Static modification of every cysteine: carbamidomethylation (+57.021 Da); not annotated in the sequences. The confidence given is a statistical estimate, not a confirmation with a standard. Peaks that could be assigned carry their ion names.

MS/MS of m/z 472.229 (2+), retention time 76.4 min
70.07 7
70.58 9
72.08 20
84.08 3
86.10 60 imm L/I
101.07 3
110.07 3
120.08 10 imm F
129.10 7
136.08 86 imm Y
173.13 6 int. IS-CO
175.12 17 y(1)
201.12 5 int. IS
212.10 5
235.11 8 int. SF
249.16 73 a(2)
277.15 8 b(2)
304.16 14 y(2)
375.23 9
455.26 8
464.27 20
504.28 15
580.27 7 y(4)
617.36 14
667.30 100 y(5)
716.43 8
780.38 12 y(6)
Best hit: YISFEER (prob. 0.99)
Intensity explained: 75% | Cleavages seen: 5 of 6 | From protein: Four and a half LIM domains protein 2 (FHL2, Q14192) | Location: 236-242 | Species: Homo sapiens | Measured neutral mass: 942.443 Da | Residues the ladder does not order: F4-E5

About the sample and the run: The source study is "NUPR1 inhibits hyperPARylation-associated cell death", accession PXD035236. The sample derives from Homo sapiens. Recorded for this sample: strain: MiaPaCa-2; material: cell lysate immunoprecipitate; treatment: glucose starvation; time: 24 h; extract: anti-GFP immunoprecipitation (GFP-Trap). The enzyme used for digestion was trypsin. Note that the data were acquired on Q Exactive Plus with HCD fragmentation.